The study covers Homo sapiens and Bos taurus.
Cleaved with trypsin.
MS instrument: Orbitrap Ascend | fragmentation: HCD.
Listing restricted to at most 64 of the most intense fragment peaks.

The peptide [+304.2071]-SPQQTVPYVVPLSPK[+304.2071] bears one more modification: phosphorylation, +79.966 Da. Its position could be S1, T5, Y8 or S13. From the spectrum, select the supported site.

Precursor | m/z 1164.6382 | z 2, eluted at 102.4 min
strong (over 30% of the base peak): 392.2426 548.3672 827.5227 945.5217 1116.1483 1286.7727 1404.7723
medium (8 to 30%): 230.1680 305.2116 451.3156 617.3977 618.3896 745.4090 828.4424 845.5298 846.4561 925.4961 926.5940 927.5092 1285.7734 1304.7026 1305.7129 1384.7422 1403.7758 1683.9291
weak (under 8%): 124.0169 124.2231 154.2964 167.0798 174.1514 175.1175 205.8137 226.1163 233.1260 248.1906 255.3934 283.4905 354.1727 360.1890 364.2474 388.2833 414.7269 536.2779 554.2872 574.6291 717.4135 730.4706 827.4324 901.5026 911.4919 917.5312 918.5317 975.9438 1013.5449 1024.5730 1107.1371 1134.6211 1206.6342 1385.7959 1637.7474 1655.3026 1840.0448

The modification resides on S13; written in full, [+304.2071]-SPQQTVPYVVPLS[+79.9663]PK[+304.2071]. Evidence: y5 at 925.4961, b9 at 1304.7026 and b10 at 1403.7758. Fits S13. Does not fit Y8. Placement on S13 fits b5 at 846.4561, b6 at 945.5217 and b10 at 1403.7758; placement on T5 does not. Ion evidence (b1 at 392.2426, b5 at 846.4561 and b6 at 945.5217) fits S13, not S1.

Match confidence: 99%
Peak assignments: 226.12 int. PQ; 305.21 cleaved tag; 354.17 int. PQQ; 360.19 int. VPY; 364.25 a1; 392.24 b1; 451.32 y1; 548.37 y2; 554.29 int. PQQTV; 717.41 a4; 730.47 y4-H3PO4; 745.41 b4; 827.52 y5-H3PO4; 828.44 y4; 846.46 b5; 911.49 y13-H2O^2; 917.53 a6; 925.50 y5; 926.59 y6-H3PO4; 927.51 b6-H2O; 945.52 b6; 1024.57 y6; 1285.77 y9-H3PO4; 1304.70 b9; 1305.71 b9 iso1; 1403.78 b10